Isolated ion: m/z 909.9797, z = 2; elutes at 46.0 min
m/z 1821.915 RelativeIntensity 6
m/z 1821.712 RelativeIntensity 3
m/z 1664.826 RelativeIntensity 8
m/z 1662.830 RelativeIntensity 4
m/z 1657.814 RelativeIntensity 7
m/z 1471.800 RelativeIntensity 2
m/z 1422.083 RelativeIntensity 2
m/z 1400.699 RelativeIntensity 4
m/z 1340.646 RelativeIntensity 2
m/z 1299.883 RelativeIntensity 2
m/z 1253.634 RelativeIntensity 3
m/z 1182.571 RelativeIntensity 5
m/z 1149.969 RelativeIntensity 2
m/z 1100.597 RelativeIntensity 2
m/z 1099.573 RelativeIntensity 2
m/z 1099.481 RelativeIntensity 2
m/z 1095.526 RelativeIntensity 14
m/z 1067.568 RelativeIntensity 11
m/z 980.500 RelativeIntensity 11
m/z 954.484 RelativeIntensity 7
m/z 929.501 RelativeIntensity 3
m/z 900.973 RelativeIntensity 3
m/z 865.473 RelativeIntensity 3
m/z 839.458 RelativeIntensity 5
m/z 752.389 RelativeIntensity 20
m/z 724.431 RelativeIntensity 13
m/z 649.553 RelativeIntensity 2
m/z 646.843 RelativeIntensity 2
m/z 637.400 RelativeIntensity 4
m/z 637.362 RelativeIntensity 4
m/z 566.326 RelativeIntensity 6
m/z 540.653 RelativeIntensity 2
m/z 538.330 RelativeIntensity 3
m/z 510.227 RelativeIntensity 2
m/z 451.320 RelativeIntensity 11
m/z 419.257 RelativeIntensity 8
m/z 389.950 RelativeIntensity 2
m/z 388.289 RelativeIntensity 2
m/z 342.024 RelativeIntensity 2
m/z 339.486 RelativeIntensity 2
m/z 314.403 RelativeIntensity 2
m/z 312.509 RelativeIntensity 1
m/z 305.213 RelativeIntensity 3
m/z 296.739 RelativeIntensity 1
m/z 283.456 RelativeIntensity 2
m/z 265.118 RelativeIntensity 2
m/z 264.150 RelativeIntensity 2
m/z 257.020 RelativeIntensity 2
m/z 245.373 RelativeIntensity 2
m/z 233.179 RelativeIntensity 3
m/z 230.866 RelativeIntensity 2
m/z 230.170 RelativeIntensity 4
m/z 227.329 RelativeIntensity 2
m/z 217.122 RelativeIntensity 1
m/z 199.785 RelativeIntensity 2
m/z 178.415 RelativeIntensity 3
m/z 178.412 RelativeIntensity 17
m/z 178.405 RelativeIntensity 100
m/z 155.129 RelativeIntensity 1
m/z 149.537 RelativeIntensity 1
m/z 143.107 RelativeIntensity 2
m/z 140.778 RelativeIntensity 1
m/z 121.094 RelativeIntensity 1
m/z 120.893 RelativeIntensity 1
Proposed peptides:
1) (+304.21)-NFADIDDSWK(+304.21) (99%)
PTMs: a TMTpro tag on the N-terminus and a TMTpro tag on K10
Chemical formula: C70[13C]14H125N15[15N]4O25
Calculated monoisotopic mass: 1817.9445 Da
Precursor mass error: +0.2 ppm
Matched intensity: 38%
Assigned peaks:
451.320 → y1+
637.400 → y2+
724.431 → y3+
839.458 → y4+
954.484 → y5+
1067.568 → y6+
1253.634 → y8+
1400.699 → y9+
419.257 → b1+
566.326 → b2+
637.362 → b3+
752.389 → b4+
865.473 → b5+
980.500 → b6+
1095.526 → b7+
538.330 → a2+
900.973 → parent-H2O++
305.213 → intact tag

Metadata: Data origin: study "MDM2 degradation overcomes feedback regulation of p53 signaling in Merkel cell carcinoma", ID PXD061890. Species of origin: Homo sapiens. Protease for the digest: trypsin. Acquisition: HCD on Orbitrap Fusion Lumos.